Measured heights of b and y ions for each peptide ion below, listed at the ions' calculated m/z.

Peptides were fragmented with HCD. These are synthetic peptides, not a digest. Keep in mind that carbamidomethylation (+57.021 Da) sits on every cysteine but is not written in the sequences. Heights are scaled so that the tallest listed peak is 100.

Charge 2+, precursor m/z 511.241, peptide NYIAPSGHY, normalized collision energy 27
<peaks>
182.081 | 12 (y1)
232.100 | 1 (y4(2+))
278.114 | 60 (b2)
280.627 | 4 (y5(2+))
316.145 | 1 (y6(2+))
319.140 | 11 (y2)
376.162 | 5 (y3)
391.198 | 42 (b3)
462.235 | 5 (b4)
463.194 | 4 (y4)
560.246 | 89 (y5)
631.283 | 100 (y6)
744.367 | 73 (y7)
907.431 | 2 (y8)
</peaks>

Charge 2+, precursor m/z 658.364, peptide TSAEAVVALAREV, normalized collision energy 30
<peaks>
118.086 | 2 (y1)
189.087 | 11 (b2)
247.129 | 2 (y2)
260.124 | 6 (b3)
389.167 | 10 (b4)
403.230 | 11 (y3)
460.204 | 21 (b5)
474.267 | 24 (y4)
535.304 | 1 (b11(2+))
559.272 | 18 (b6)
587.351 | 29 (y5)
658.388 | 100 (y6)
729.378 | 4 (b8)
757.457 | 90 (y7)
856.525 | 46 (y8)
927.562 | 37 (y9)
1056.605 | 16 (y10)
1069.600 | 5 (b11)
1127.642 | 13 (y11)
1214.674 | 2 (y12)
</peaks>

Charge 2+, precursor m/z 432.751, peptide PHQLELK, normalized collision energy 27
<peaks>
147.113 | 47 (y1)
235.119 | 65 (b2)
260.197 | 38 (y2)
384.224 | 100 (y6(2+))
502.324 | 13 (y4)
605.304 | 29 (b5)
630.382 | 44 (y5)
718.388 | 13 (b6)
767.441 | 34 (y6)
</peaks>

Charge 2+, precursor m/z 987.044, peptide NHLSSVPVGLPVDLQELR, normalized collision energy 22
<peaks>
175.119 | 2 (y1)
252.109 | 11 (b2)
365.193 | 10 (b3)
452.225 | 8 (b4)
539.257 | 6 (b5)
545.304 | 2 (y4)
638.326 | 55 (b6)
658.388 | 2 (y5)
773.415 | 2 (y6)
834.447 | 6 (b8)
891.468 | 2 (b9)
930.023 | 3 (y17(2+))
969.536 | 26 (y8)
1004.552 | 20 (b10)
1139.642 | 10 (y10)
1335.763 | 100 (y12)
1434.832 | 3 (y13)
1521.864 | 3 (y14)
1608.896 | 7 (y15)
1721.980 | 3 (y16)
</peaks>

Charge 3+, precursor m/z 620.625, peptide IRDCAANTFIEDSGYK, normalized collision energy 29
<peaks>
147.113 | 25 (y1)
273.129 | 2 (b4(2+))
308.647 | 5 (b5(2+))
310.176 | 4 (y2)
344.166 | 5 (b6(2+))
367.198 | 7 (y3)
401.187 | 4 (b7(2+))
406.195 | 5 (y7(2+))
451.711 | 26 (b8(2+))
454.230 | 28 (y4)
479.729 | 3 (y8(2+))
525.245 | 3 (b9(2+))
545.250 | 6 (b4)
569.257 | 24 (y5)
616.287 | 26 (b5)
687.324 | 40 (b6)
698.299 | 77 (y6)
801.367 | 39 (b7)
811.383 | 100 (y7)
902.415 | 28 (b8)
958.452 | 37 (y8)
1049.483 | 16 (b9)
1059.499 | 8 (y9)
1173.542 | 6 (y10)
</peaks>

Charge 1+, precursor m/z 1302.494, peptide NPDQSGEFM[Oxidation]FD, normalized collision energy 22
<peaks>
455.188 | 11 (b4)
542.221 | 26 (b5)
575.217 | 13 (y4)
599.242 | 11 (b6)
728.285 | 76 (b7)
761.281 | 17 (y6)
848.313 | 52 (y7)
875.353 | 69 (b8)
976.372 | 56 (y8)
1022.388 | 95 (b9)
1091.399 | 43 (y9)
1169.457 | 90 (b10)
1188.451 | 100 (y10)
</peaks>

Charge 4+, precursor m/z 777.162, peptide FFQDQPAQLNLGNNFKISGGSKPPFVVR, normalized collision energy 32
<peaks>
175.119 | 31 (y1)
274.187 | 5 (y2)
295.144 | 38 (b2)
309.192 | 5 (y5(2+))
357.719 | 60 (y6(2+))
423.203 | 21 (b3)
538.230 | 20 (b4)
565.819 | 13 (y11(2+))
602.000 | 5 (y17(3+))
617.377 | 20 (y5)
622.362 | 13 (y12(2+))
666.288 | 16 (b5)
714.430 | 100 (y6)
758.090 | 6 (y21(3+))
759.943 | 5 (y14(2+))
814.120 | 61 (y23(3+))
873.986 | 10 (y16(2+))
902.497 | 50 (y17(2+))
959.039 | 23 (y18(2+))
962.437 | 6 (b8)
1016.060 | 38 (y19(2+))
1043.600 | 12 (y10)
1072.602 | 21 (y20(2+))
1130.632 | 29 (y11)
1136.632 | 11 (y21(2+))
1220.677 | 14 (y23(2+))
1243.716 | 16 (y12)
</peaks>

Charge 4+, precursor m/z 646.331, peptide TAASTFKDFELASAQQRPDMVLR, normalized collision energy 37
<peaks>
173.092 | 93 (b2)
175.119 | 51 (y1)
244.129 | 20 (b3)
288.203 | 7 (y2)
331.161 | 3 (b4)
387.271 | 6 (y3)
443.750 | 4 (y7(2+))
507.779 | 8 (y8(2+))
518.312 | 57 (y4)
571.809 | 12 (y9(2+))
579.277 | 8 (b6)
607.327 | 21 (y10(2+))
641.819 | 3 (b12(2+))
650.843 | 88 (y11(2+))
668.683 | 12 (y17(3+))
686.362 | 100 (y12(2+))
717.705 | 3 (y18(3+))
730.392 | 32 (y6)
742.904 | 66 (y13(2+))
780.399 | 11 (y20(3+))
804.078 | 11 (y21(3+))
807.425 | 32 (y14(2+))
822.399 | 5 (b8)
827.757 | 4 (y22(3+))
880.959 | 60 (y15(2+))
938.473 | 87 (y16(2+))
969.468 | 5 (b9)
1002.520 | 33 (y17(2+))
1076.054 | 13 (y18(2+))
1098.510 | 14 (b10)
1098.523 | 14 (b20(2+))
1126.578 | 6 (y19(2+))
</peaks>

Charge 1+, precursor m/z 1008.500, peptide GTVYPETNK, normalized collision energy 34
<peaks>
147.113 | 2 (y1)
159.076 | 1 (b2)
258.145 | 7 (b3)
261.156 | 9 (y2)
362.203 | 26 (y3)
421.208 | 3 (b4)
491.246 | 4 (y4)
518.261 | 2 (b5)
588.299 | 100 (y5)
647.304 | 2 (b6)
748.351 | 1 (b7)
751.362 | 23 (y6)
850.430 | 3 (y7)
</peaks>